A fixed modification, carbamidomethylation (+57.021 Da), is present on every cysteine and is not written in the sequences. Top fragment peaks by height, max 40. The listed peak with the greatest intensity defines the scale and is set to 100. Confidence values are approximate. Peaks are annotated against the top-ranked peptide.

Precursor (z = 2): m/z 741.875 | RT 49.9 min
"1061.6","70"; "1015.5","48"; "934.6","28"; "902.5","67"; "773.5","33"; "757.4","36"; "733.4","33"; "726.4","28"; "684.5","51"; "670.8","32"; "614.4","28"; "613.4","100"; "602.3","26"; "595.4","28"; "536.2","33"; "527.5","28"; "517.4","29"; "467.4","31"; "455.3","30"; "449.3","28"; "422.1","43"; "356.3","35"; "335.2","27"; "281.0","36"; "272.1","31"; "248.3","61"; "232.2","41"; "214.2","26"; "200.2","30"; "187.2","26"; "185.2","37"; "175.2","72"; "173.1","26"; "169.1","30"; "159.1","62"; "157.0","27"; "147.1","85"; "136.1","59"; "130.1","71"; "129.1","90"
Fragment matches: 147.1 -> y1; 248.3 -> y2; 335.2 -> y3; 422.1 -> y4; 757.4 -> y7; 684.5 -> y12++; 272.1 -> b2; 613.4 -> b5; 726.4 -> b6; 1061.6 -> b9; 129.1 -> y1-H2O; 595.4 -> b5-H2O; 136.1 -> immonium Y; 614.4 -> b5 isotope
Rank 1: DRILDIGYDSSTK
Match confidence: 99%
Alternative assignments: none
Protein: S-adenosylmethionine synthase (metK, A0QWT3); Protein positions: 72-84; Taxon: Mycolicibacterium smegmatis; Neutral mass: 1481.735 Da; Stretches of unproven order: I3-D5, G7-D9

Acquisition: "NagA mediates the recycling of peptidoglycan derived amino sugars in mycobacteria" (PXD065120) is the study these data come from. Taxonomy: Mycolicibacterium smegmatis. Sample details: material: whole cells; medium: Middlebrook 7H9; time: mid-exponential phase (OD600 0.8); genotype: nagA deletion mutant. Cleaved with trypsin. Spectra were acquired on Orbitrap Fusion. Expect fragment mass errors of up to 0.5 m/z.